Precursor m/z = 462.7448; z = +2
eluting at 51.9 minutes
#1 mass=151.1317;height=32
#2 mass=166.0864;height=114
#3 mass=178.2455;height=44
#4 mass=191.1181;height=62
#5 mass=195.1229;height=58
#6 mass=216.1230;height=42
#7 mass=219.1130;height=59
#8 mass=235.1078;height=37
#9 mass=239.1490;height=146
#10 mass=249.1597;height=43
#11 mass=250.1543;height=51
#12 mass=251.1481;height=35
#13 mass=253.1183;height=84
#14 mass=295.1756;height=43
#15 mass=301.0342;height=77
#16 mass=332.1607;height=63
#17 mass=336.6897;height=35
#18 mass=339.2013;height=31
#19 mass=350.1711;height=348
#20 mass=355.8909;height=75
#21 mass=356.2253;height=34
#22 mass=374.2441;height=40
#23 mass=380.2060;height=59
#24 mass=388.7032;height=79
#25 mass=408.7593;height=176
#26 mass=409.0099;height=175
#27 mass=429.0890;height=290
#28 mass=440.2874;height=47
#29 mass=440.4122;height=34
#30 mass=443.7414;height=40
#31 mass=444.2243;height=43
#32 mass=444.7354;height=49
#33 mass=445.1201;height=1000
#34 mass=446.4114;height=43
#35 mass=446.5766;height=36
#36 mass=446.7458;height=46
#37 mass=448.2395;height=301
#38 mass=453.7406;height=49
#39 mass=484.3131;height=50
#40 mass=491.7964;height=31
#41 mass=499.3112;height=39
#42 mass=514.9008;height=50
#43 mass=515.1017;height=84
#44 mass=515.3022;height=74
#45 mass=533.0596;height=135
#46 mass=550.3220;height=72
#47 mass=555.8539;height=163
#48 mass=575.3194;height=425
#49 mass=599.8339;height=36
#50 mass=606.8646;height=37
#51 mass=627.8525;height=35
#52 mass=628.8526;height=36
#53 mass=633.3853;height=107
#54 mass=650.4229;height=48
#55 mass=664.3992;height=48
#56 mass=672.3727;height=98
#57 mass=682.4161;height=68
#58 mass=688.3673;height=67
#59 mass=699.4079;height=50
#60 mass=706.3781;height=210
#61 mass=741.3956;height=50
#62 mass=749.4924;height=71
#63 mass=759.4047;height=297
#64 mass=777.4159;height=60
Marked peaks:
- 166.09: y1
- 253.12: y2
- 350.17: y3
- 706.38: y6
- 777.42: y7
- 219.11: b2
- 575.32: b5
- 672.37: b6
- 336.69: b6^2
- 759.40: b7
- 380.21: b7^2
- 235.11: y2-18
- 332.16: y3-18
- 688.37: y6-18
- 444.22: b4-18
- 741.40: b7-18
- 191.12: a2
- 453.74: prec-18^2
Rank 1: FAKDLPSF
Reliability: very high, 99%
Modifications: none | Elemental formula: C45H65N9O12 | Monoisotopic mass: 923.4753 Da | Protein: Capping protein-inhibiting regulator of actin dynamics (CRACD, Q6ZU35) | Protein positions: 791-798 | Neutral mass: 923.475 Da | Stretches of unproven order: K3-L5

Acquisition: The sample analysed here came from Homo sapiens. Sample conditions: material: CD34-enriched hematopoietic progenitor cells from mobilized blood; clinical group: benign (no hematological malignancy); extract: HLA class I peptides (W6/32 immunoaffinity); method: nano-LC-MS/MS, Orbitrap Fusion Lumos, CID, positive. A protease was not used on the sample before the peptides were measured. Fragmentation | CID.